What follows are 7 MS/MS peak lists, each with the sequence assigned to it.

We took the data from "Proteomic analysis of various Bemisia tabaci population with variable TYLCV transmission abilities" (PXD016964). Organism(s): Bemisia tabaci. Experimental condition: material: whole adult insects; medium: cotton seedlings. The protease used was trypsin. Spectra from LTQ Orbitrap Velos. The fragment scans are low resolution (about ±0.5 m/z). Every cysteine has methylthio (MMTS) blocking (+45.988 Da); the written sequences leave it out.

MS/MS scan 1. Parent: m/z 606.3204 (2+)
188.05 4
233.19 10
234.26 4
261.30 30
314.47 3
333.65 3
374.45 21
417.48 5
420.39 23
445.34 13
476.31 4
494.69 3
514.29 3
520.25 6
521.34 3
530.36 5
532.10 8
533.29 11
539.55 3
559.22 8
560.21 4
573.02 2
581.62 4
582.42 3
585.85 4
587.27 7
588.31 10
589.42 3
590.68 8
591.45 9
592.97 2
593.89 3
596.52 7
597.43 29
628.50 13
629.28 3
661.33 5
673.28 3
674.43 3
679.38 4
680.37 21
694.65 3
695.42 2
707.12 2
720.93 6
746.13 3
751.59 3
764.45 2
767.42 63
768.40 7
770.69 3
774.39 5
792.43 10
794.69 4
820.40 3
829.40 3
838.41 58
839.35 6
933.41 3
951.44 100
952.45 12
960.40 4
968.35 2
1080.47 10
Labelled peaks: y4 420.39, y5 533.29, y6 680.37, y7 767.42, y8 838.41, y9 951.44, y10 1080.47, b2 261.30, b3 374.45, b4 445.34, b6 679.38, b7 792.43, y8-H2O 820.40, b5-H2O 514.29, b6-H2O 661.33, b7-H2O 774.39, b9-H2O 960.40, a2 233.19, p-H2O^2 597.43, y7 M+1 768.40, y8 M+1 839.35, y9 M+1 952.45
Assignment: MELASFLSVSK, 99%

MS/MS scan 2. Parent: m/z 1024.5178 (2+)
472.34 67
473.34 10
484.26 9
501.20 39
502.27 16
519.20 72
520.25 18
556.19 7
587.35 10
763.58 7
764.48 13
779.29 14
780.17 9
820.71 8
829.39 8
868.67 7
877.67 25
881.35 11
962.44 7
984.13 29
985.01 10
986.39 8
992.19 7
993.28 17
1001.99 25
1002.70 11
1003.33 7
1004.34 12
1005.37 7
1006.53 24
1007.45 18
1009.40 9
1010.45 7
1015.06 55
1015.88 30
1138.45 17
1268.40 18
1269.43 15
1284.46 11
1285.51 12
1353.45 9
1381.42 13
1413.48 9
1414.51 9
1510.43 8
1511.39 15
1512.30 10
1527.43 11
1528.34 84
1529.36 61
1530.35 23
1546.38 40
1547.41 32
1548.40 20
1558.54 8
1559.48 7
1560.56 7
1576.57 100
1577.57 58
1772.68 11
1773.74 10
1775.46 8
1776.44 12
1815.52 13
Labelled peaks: y4 472.34, y5 587.35, y7 829.39, y11 1284.46, y12 1413.48, y15^2 877.67, b6 764.48, b13 1576.57, b15 1772.68, y15-H2O^2 868.67, b8-H2O 1003.33, b8-NH3 1004.34, b13-H2O 1558.54, p-H2O^2 1015.06, y4 M+1 473.34, b8-NH3 M+1 1005.37, y12 M+1 1414.51, b13-H2O M+1 1559.48, b13 M+1 1577.57, b15 M+1 1773.74
Assignment: FFLLNEEQPTNKDPVEK, 99%

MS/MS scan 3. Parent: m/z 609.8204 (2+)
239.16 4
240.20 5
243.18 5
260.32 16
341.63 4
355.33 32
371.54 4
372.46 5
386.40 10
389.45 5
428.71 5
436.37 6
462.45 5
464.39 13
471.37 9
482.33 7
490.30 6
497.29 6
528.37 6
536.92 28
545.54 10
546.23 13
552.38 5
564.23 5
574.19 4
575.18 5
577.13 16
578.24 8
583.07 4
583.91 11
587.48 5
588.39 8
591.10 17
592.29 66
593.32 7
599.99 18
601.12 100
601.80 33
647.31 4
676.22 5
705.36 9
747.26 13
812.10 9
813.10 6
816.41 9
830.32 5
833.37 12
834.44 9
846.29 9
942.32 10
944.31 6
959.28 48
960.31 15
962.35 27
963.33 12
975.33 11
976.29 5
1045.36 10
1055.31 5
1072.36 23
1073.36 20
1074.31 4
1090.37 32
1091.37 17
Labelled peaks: y2 260.32, y4 490.30, y5 577.13, y6 705.36, y7 833.37, y8 962.35, y9 1090.37, b7 830.32, b8 959.28, b9 1072.36, y2-NH3 243.18, y8-H2O 944.31, b2-H2O 239.16, b2-NH3 240.20, b4-NH3 497.29, b8-NH3 942.32, b9-NH3 1055.31, b9^2 or y9-H2O^2 536.92, p-H2O^2 601.12, p-NH3^2 601.80, y5 M+1 578.24, b8 M+1 960.31, y8 M+1 963.33, y9 M+1 1091.37
Assignment: KQEQQSTEIK, 99%

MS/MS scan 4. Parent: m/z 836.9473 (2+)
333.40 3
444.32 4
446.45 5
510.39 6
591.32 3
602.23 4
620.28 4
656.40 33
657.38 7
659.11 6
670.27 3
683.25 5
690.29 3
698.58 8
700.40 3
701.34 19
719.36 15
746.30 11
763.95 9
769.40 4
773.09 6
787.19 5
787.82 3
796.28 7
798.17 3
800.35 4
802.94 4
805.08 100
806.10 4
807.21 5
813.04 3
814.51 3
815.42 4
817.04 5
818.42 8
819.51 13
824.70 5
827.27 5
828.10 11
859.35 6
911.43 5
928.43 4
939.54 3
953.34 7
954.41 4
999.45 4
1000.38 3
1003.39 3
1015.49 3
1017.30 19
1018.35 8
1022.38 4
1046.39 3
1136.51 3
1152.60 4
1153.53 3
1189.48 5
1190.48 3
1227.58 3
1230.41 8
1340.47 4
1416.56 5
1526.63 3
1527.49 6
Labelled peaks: y4 446.45, y6 656.40, y7 769.40, y11 1189.48, y15^2 773.09, b7 670.27, b10 1017.30, b12 1227.58, b8-NH3 800.35, b10-H2O 999.45, b15^2 or y15-H2O^2 763.95, p-H2O^2 828.10, y6 M+1 657.38, b10 M+1 1018.35, y11 M+1 1190.48
Assignment: KQGGLGEM[+15.9949]SIPLLADK, 99%

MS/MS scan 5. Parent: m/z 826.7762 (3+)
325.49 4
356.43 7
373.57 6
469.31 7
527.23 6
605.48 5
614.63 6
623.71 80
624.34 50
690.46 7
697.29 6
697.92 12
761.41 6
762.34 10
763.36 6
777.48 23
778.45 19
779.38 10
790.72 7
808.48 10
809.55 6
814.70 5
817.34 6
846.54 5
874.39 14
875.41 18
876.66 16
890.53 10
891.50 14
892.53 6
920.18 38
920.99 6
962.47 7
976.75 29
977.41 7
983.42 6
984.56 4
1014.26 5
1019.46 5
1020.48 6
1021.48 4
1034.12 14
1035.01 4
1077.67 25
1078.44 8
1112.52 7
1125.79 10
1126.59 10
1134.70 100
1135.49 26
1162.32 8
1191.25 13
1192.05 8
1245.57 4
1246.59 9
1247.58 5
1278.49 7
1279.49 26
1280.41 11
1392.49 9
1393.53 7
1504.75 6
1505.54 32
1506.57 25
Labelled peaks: y5 605.48, y7 846.54, y8 983.42, y9 1112.52, y13^2 790.72, y16^2 920.18, y17^2 976.75, y18^2 1034.12, y19^2 1077.67, y20^2 1134.70, y21^2 1191.25, b5 527.23, y20-H2O^2 1125.79
Assignment: PLNSDISTALQLLEHIQSEIEK, 99%

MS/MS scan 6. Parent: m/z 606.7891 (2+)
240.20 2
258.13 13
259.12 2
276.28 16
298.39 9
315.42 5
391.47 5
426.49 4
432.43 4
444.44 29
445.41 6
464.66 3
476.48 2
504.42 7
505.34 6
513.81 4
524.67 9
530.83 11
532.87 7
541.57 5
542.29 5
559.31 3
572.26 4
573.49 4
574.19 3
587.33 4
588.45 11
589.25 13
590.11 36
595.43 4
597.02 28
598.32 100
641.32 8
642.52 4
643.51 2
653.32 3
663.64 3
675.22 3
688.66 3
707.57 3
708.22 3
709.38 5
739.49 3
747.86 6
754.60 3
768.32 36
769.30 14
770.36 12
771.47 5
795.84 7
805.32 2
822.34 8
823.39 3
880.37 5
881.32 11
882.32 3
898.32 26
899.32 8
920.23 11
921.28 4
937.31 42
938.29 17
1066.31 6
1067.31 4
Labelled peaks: y2 276.28, y5 641.32, y7 898.32, b4 572.26, b5 709.38, b6 822.34, b7 937.31, b8 1066.31, y2-H2O 258.13, y7-H2O 880.37, y7-NH3 881.32, b6-NH3 805.32, b7-NH3 920.23, b6 M+1 823.39, y7-NH3 M+1 882.32, y7 M+1 899.32, b7-NH3 M+1 921.28, b7 M+1 938.29, b8 M+1 1067.31
Assignment: WQQEHIDEK, 90%

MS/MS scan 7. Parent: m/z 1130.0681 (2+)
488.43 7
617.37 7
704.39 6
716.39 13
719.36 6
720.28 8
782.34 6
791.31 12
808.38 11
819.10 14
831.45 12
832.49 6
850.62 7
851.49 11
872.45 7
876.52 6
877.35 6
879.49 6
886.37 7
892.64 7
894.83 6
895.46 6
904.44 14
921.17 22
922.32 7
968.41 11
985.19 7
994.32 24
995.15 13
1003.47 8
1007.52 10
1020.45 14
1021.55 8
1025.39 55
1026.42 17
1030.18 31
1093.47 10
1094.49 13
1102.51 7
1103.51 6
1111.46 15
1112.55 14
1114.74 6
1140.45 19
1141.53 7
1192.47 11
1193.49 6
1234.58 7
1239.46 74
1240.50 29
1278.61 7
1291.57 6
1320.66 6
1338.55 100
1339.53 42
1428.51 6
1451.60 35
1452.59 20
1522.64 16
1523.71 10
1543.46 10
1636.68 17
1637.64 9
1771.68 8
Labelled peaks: y5 617.37, y6 716.39, y7 831.45, y8 968.41, y9 1025.39, y10 1140.45, y11 1239.46, y12 1338.55, y13 1451.60, y14 1522.64, y15 1636.68, y15^2 819.10, y18^2 994.32, y19^2 1030.18, y20^2 1094.49, b8 808.38, b10 1020.45, b12 1234.58, b13 1291.57, b14 1428.51, b15 1543.46, b17 1771.68, b17^2 886.37, y12-H2O 1320.66, b7-NH3 720.28, b8-NH3 791.31, b9-NH3 904.44, b10-NH3 1003.47, b11-NH3 1102.51, b9 or y17^2 921.17, b19^2 or y9-H2O 1007.52, y7 M+1 832.49, b10 M+1 1021.55, y9 M+1 1026.42, y10 M+1 1141.53, y11 M+1 1240.50, y12 M+1 1339.53, y13 M+1 1452.59, y14 M+1 1523.71, y15 M+1 1637.64
Assignment: AEAFGFNAIVVDGHDVEELVK, 99%